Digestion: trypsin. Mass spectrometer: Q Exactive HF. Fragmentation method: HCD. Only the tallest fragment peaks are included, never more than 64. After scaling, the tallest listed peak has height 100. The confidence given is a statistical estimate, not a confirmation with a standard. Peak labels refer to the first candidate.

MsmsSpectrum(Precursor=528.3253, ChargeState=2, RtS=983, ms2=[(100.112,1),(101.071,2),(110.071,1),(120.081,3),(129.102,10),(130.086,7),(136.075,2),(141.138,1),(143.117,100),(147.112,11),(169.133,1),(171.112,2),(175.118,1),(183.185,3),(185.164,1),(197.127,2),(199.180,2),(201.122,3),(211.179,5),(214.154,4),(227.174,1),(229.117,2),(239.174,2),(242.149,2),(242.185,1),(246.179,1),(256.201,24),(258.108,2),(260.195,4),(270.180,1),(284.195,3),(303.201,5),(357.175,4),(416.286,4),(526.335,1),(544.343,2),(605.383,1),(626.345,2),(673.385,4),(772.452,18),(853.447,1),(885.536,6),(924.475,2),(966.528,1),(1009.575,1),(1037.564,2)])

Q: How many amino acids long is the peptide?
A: 9 amino acid residues.

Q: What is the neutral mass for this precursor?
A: 1054.636 Da, calculated as (m/z − 1.00728) × 2.

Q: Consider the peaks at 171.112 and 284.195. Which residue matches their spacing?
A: The peaks are 113.083 apart, matching leucine or isoleucine (L/I) with residue mass 113.084.

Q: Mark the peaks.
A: 101.07 -> imm(Q); 129.10 -> y1-H2O; 130.09 -> y1-NH3; 143.12 -> a1; 147.11 -> y1; 171.11 -> b1; 201.12 -> int VE-CO; 214.15 -> int QL-CO; 229.12 -> int VE; 242.15 -> int QL; 246.18 -> y2; 256.20 -> a2; 258.11 -> int EQ; 270.18 -> int LGV; 284.20 -> b2; 303.20 -> y3; 357.18 -> int VEQ; 416.29 -> y4; 544.34 -> y5; 673.39 -> y6; 772.45 -> y7; 885.54 -> y8

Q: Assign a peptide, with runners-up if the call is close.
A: [Carbamidomethyl]-IIVEQLGVK
Confidence: 90%